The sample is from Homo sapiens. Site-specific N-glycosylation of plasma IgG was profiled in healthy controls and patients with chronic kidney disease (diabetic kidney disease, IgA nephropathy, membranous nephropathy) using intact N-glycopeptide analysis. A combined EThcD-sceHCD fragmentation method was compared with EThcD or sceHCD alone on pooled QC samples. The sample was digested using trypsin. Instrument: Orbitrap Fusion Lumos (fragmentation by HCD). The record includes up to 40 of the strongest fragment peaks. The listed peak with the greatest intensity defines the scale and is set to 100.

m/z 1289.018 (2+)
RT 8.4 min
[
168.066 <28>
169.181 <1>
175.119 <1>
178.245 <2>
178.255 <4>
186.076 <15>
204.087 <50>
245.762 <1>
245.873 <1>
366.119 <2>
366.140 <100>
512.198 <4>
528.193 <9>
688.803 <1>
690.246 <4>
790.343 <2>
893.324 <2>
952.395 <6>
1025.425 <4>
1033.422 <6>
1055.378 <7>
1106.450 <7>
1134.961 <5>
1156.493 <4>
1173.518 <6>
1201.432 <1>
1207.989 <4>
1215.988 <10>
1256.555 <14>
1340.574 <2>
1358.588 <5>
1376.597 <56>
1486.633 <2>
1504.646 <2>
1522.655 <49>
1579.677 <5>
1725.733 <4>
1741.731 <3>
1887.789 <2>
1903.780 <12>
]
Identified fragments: no ion series assigned
Likeliest peptide: no reliable match
Observed mass: 2576.021 Da